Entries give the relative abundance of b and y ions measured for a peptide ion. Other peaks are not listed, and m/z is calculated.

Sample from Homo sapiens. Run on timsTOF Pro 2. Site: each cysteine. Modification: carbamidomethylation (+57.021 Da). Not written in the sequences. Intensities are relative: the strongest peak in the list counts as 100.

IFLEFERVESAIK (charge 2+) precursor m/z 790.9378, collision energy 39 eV
mass=260.197;height=40 = y2
mass=261.160;height=69 = b2
mass=331.234;height=63 = y3
mass=374.244;height=37 = b3
mass=418.266;height=100 = y4
mass=547.309;height=17 = y5
mass=646.377;height=66 = y6
mass=650.355;height=43 = b5
mass=935.499;height=46 = b7
mass=1034.567;height=32 = b8
mass=1078.589;height=91 = y9
mass=1163.609;height=57 = b9
mass=1207.632;height=15 = y10
mass=1250.642;height=15 = b10
mass=1320.716;height=54 = y11
mass=1321.679;height=17 = b11
mass=1434.763;height=17 = b12

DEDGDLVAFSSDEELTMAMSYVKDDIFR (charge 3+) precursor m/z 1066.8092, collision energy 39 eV
mass=417.125;height=26 = b4
mass=532.152;height=48 = b5
mass=550.298;height=23 = y4
mass=645.236;height=37 = b6
mass=744.305;height=100 = b7
mass=815.342;height=28 = b8
mass=1119.009;height=87 = y19^2+
mass=1192.543;height=22 = y20^2+
mass=1228.061;height=97 = y21^2+
mass=1277.596;height=98 = y22^2+
mass=1420.162;height=22 = y25^2+

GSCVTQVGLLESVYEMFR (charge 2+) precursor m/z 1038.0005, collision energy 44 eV
mass=305.091;height=54 = b3
mass=322.187;height=42 = y2
mass=404.160;height=73 = b4
mass=453.228;height=26 = y3
mass=505.208;height=75 = b5
mass=582.270;height=58 = y4
mass=633.266;height=54 = b6
mass=732.334;height=62 = b7
mass=745.334;height=39 = y5
mass=789.356;height=28 = b8
mass=844.402;height=33 = y6
mass=902.440;height=47 = b9
mass=931.434;height=26 = y7
mass=1015.524;height=23 = b10
mass=1060.477;height=75 = y8
mass=1144.567;height=52 = b11
mass=1173.561;height=100 = y9
mass=1231.599;height=13 = b12
mass=1286.645;height=84 = y10
mass=1343.666;height=98 = y11
mass=1442.735;height=60 = y12
mass=1493.730;height=12 = b14
mass=1570.793;height=24 = y13
mass=1671.841;height=24 = y14

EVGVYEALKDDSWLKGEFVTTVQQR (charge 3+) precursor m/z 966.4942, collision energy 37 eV
mass=286.140;height=21 = b3
mass=530.305;height=40 = y4
mass=631.352;height=82 = y5
mass=646.852;height=49 = y11^2+
mass=677.314;height=61 = b6
mass=703.394;height=65 = y12^2+
mass=732.400;height=18 = y6
mass=748.351;height=56 = b7
mass=960.473;height=86 = b17^2+
mass=978.537;height=25 = y8
mass=1034.007;height=37 = b18^2+
mass=1134.065;height=18 = b20^2+
mass=1164.601;height=18 = y10
mass=1175.605;height=35 = y20^2+
mass=1234.123;height=19 = b22^2+
mass=1306.616;height=100 = b12
mass=1362.182;height=23 = b24^2+
mass=1605.780;height=72 = b14

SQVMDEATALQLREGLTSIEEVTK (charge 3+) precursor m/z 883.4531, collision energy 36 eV
mass=216.098;height=100 = b2
mass=248.160;height=50 = y2
mass=315.166;height=49 = b3
mass=403.219;height=42 = y7^2+
mass=446.207;height=68 = b4
mass=476.271;height=40 = y4
mass=561.234;height=45 = b5
mass=605.314;height=26 = y5
mass=681.367;height=9 = y12^2+
mass=690.276;height=18 = b6
mass=718.398;height=18 = y6
mass=722.367;height=53 = b13^2+
mass=737.909;height=18 = y13^2+
mass=761.313;height=35 = b7
mass=801.938;height=17 = y14^2+
mass=858.481;height=60 = y15^2+
mass=893.999;height=40 = y16^2+
mass=906.478;height=19 = y8
mass=933.398;height=21 = b9
mass=944.523;height=40 = y17^2+
mass=980.042;height=62 = y18^2+
mass=1019.562;height=9 = y9
mass=1022.523;height=17 = b19^2+
mass=1044.563;height=35 = y19^2+
mass=1102.076;height=80 = y20^2+
mass=1167.597;height=52 = y21^2+
mass=1205.626;height=36 = y11
mass=1217.131;height=65 = y22^2+

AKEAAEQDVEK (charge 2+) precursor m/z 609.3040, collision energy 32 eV
mass=329.182;height=43 = b3
mass=375.224;height=100 = y3
mass=471.256;height=38 = b5
mass=490.251;height=16 = y4
mass=747.352;height=40 = y6
mass=818.389;height=32 = y7
mass=843.384;height=35 = b8
mass=889.426;height=87 = y8
mass=1018.469;height=19 = y9

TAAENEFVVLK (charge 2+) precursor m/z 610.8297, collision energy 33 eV
mass=244.129;height=42 = b3
mass=260.197;height=32 = y2
mass=359.265;height=15 = y3
mass=373.172;height=75 = b4
mass=458.334;height=84 = y4
mass=605.402;height=64 = y5
mass=616.257;height=30 = b6
mass=734.445;height=33 = y6
mass=848.488;height=75 = y7
mass=977.530;height=30 = y8
mass=1048.567;height=100 = y9
mass=1119.604;height=26 = y10

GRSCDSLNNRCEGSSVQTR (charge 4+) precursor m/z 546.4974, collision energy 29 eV
mass=276.167;height=97 = y2
mass=332.129;height=66 = b6^2+
mass=404.225;height=51 = y3
mass=461.193;height=11 = b4
mass=503.294;height=100 = y4
mass=576.219;height=43 = b5
mass=580.765;height=33 = b10^2+
mass=590.280;height=13 = y10^2+
mass=590.326;height=24 = y5
mass=647.302;height=39 = y11^2+
mass=663.252;height=56 = b6
mass=677.358;height=55 = y6
mass=704.323;height=64 = y12^2+
mass=725.302;height=21 = b12^2+
mass=734.379;height=13 = y7
mass=753.812;height=30 = b13^2+
mass=760.865;height=23 = y13^2+
mass=776.336;height=48 = b7
mass=797.328;height=54 = b14^2+
mass=863.422;height=10 = y8
mass=1004.421;height=12 = b9
mass=1023.452;height=11 = y9

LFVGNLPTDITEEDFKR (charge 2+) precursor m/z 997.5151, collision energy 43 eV
mass=261.160;height=52 = b2
mass=303.214;height=95 = y2
mass=360.228;height=61 = b3
mass=417.250;height=100 = b4
mass=450.282;height=27 = y3
mass=531.293;height=48 = b5
mass=565.309;height=18 = y4
mass=644.377;height=70 = b6
mass=694.352;height=59 = y5
mass=823.394;height=20 = y6
mass=957.504;height=48 = b9
mass=1037.526;height=86 = y8
mass=1152.553;height=46 = y9
mass=1171.636;height=70 = b11
mass=1350.654;height=57 = y11
mass=1577.781;height=64 = y13
mass=1634.802;height=39 = y14

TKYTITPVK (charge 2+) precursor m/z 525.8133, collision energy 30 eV
mass=230.150;height=30 = b2
mass=246.181;height=41 = y2
mass=343.234;height=22 = y3
mass=393.213;height=26 = b3
mass=444.282;height=40 = y4
mass=557.366;height=26 = y5
mass=607.345;height=61 = b5
mass=658.413;height=100 = y6
mass=708.393;height=61 = b6
mass=821.477;height=33 = y7

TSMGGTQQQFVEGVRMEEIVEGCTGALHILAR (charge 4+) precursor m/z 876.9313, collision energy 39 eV
mass=305.195;height=98 = y5^2+
mass=320.127;height=35 = b3
mass=359.240;height=19 = y3
mass=377.149;height=18 = b4
mass=425.767;height=68 = y8^2+
mass=472.324;height=18 = y4
mass=535.218;height=39 = b6
mass=556.306;height=35 = y10^2+
mass=584.816;height=100 = y11^2+
mass=609.383;height=68 = y5
mass=649.338;height=35 = y12^2+
mass=663.277;height=53 = b7
mass=722.467;height=19 = y6
mass=755.414;height=75 = y14^2+
mass=793.504;height=63 = y7
mass=850.526;height=63 = y8
mass=919.394;height=18 = b9
mass=951.573;height=19 = y9
mass=998.449;height=47 = b18^2+
mass=1028.027;height=18 = y18^2+
mass=1054.991;height=23 = b19^2+
mass=1066.462;height=39 = b10
mass=1111.604;height=18 = y10
mass=1168.625;height=19 = y11
mass=1170.594;height=68 = y21^2+
mass=1220.128;height=44 = y22^2+
mass=1293.662;height=98 = y23^2+
mass=1297.668;height=19 = y12
mass=1421.721;height=44 = y25^2+
mass=1638.863;height=56 = y15

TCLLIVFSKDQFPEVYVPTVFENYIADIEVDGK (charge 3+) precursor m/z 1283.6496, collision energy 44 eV
mass=319.161;height=68 = y3
mass=375.170;height=13 = b3
mass=418.230;height=31 = y4
mass=488.254;height=22 = b4
mass=547.272;height=79 = y5
mass=601.338;height=91 = b5
mass=660.356;height=34 = y6
mass=700.406;height=11 = b6
mass=726.881;height=56 = b12^2+
mass=775.383;height=26 = y7
mass=839.929;height=24 = b14^2+
mass=846.420;height=51 = y8
mass=847.475;height=22 = b7
mass=889.463;height=53 = b15^2+
mass=905.449;height=60 = y16^2+
mass=934.507;height=12 = b8
mass=954.983;height=46 = y17^2+
mass=959.504;height=13 = y9
mass=970.995;height=26 = b16^2+
mass=1020.529;height=85 = b17^2+
mass=1036.515;height=100 = y18^2+
mass=1062.602;height=12 = b9
mass=1119.579;height=46 = b19^2+
mass=1169.114;height=76 = b20^2+
mass=1177.629;height=45 = b10
mass=1199.097;height=48 = y21^2+
mass=1236.611;height=26 = y11
mass=1272.631;height=64 = y22^2+
mass=1305.687;height=25 = b11
mass=1307.169;height=73 = b22^2+
mass=1364.191;height=55 = b23^2+
mass=1365.653;height=53 = y12
mass=1452.755;height=27 = b12
mass=1501.737;height=12 = y26^2+
mass=1502.264;height=64 = b25^2+
mass=1512.722;height=41 = y13
mass=1595.296;height=66 = b27^2+